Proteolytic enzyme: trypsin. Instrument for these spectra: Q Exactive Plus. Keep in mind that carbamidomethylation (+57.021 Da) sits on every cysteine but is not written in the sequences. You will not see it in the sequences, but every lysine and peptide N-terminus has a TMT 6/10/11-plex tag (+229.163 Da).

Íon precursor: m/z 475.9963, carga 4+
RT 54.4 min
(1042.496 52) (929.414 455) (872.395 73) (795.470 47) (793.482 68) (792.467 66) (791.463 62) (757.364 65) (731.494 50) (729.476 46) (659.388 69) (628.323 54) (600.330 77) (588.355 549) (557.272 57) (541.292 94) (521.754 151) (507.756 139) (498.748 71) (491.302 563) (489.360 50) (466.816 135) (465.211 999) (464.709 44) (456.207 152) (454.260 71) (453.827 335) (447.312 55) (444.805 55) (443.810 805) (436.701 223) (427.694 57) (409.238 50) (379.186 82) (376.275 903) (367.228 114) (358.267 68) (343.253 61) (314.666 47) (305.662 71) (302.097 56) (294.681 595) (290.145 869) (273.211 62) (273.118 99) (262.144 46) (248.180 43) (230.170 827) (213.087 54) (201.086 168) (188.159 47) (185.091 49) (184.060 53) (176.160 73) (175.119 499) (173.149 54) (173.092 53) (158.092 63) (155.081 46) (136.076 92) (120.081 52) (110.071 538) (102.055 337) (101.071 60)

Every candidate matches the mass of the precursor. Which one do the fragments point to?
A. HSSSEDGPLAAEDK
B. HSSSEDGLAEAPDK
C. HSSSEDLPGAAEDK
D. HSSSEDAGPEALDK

Pick B, HSSSEDGLAEAPDK. Counting the matched b and y ions gives 13 for A, 19 for B, 11 for C and 11 for D.

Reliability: 0.99
Labelled peaks: 102.055: imm(E) | 110.071: imm(H) | 173.092: int. AE-28 | 185.091: int. PD-28 | 201.086: int. AE | 213.087: int. PD | 230.170: whole tag | 262.144: b3-18(2+) | 294.681: y3(2+) | 302.097: int. EDG | 305.662: b4-18(2+) | 314.666: b4(2+) | 358.267: y1-18 | 367.228: b1 | 376.275: y1 | 379.186: b5(2+) | 427.694: b6-18(2+) | 436.701: b6(2+) | 454.260: b2 | 456.207: b7-18(2+) | 465.211: b7(2+) | 491.302: y2 | 521.754: b8(2+) | 541.292: b3 | 557.272: b9(2+) | 588.355: y3 | 600.330: a4 | 628.323: b4 | 659.388: y4 | 757.364: b5 | 872.395: b6 | 929.414: b7 | 1042.496: b8